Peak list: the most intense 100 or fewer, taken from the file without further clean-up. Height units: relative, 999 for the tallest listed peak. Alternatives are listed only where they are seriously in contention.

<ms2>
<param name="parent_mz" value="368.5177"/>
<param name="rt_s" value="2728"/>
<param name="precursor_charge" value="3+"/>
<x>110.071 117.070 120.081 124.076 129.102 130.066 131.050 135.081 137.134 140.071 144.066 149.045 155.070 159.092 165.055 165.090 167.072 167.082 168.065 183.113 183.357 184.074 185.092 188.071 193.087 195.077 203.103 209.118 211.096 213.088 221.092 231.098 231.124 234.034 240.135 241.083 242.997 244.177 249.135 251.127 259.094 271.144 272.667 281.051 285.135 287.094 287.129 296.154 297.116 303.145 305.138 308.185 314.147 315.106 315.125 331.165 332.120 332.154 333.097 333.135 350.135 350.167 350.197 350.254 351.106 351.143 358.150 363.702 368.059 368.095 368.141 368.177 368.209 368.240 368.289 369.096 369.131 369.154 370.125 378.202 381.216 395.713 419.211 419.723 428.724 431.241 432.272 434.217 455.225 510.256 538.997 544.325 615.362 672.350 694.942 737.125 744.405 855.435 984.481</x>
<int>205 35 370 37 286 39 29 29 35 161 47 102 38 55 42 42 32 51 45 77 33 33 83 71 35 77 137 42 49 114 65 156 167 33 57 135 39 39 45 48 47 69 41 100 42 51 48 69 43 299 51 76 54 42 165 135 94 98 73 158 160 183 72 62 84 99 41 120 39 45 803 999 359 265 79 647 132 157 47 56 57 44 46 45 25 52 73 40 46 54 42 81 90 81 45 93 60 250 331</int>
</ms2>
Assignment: TEEEALKHF (confidence 99%)
Modifications: none | Elemental formula: C49H74N12O17 | Precursor error: +1.6 ppm | Explained intensity: 22% | Backbone bonds with an ion: 6 of 8 | Observed mass: 1102.531 Da | Order taken from the database: T1-E2, H8-F9
Peak identities:
120.081,immonium F
984.481,y8-H2O+
303.145,y2+
855.435,y7-H2O+
110.071,immonium H
231.098,b2+
203.103,a2+
363.702,y6-H2O++
213.088,b2-H2O+
615.362,y5+
544.325,y4+
308.185,y5++
744.405,y6+
431.241,y3+
285.135,y2-H2O+
272.667,y4++

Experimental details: Sample origin: Homo sapiens. Sample conditions: material: primary tumor tissue (large intestine); clinical group: colorectal adenocarcinoma; extract: HLA class I peptides (W6/32 immunoprecipitation). No protease step here; the peptides were measured undigested. MS used: Orbitrap Ascend.